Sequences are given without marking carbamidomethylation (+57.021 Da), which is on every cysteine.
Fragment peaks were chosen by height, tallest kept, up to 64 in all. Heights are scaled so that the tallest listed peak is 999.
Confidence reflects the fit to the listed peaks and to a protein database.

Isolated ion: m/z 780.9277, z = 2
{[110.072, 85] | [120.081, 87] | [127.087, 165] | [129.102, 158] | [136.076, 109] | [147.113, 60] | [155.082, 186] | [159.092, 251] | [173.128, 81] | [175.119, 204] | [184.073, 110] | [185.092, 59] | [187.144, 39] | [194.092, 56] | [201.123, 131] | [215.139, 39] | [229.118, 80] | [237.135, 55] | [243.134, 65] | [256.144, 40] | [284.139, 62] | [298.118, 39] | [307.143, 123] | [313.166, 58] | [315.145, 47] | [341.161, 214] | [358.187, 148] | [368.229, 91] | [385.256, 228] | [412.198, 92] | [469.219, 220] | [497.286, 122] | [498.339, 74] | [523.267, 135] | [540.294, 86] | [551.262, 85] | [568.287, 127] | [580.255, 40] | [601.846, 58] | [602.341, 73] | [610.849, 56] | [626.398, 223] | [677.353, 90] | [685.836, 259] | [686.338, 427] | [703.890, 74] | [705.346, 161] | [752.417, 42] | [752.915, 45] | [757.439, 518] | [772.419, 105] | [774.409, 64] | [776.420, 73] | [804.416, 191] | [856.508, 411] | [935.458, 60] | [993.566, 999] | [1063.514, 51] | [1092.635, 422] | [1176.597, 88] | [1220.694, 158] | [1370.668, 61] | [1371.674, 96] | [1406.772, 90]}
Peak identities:
y1	175.119
y3	385.256
y4	498.339
y6	626.398
y7	757.439
y8	856.508
y9	993.566
y9^2	497.286
y10	1092.635
y11	1220.694
y11^2	610.849
y12	1406.772
y12^2	703.890
y13^2	752.417
b2	155.082
b3	341.161
b4	469.219
b5	568.287
b6	705.346
b7	804.416
b8	935.458
b10	1063.514
b11	1176.597
y3-NH3	368.229
y11-NH3^2	602.341
b5-NH3	551.262
a2	127.087
a3	313.166
a5	540.294
a6	677.353
a7	776.420
p-NH3^2	772.419
VH internal	237.135
PW-CO internal	256.144
PW internal	284.139
WQ internal	315.145
PWQ internal	412.198
immonium H	110.072
immonium W	159.092
y13^2 M+1	752.915
Candidates:
1. GPWQVHVMGALPLR (0.99)
Modifications: none; Elemental formula: C72H113N21O16S; Theoretical neutral mass: 1559.8395 Da; From protein: Phosphatidylserine decarboxylase proenzyme 1, mitochondrial (PSD1, A0A0F7SP98); Protein positions: 207-220; Precursor neutral mass: 1559.841 Da; Order not fixed by the main ion series: G9-A10, P12-L13

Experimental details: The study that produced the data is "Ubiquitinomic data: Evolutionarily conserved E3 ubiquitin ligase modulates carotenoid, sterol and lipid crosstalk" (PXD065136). The analysed material came from Phaffia rhodozyma. Recorded for this sample: strain: CBS 6938; genotype: wild type; material: cells; time: 12 h culture; extract: K-ε-GG ubiquitin remnant peptide enrichment. For digestion, trypsin was used. Spectra were acquired by HCD fragmentation; the instrument was Q Exactive HF-X.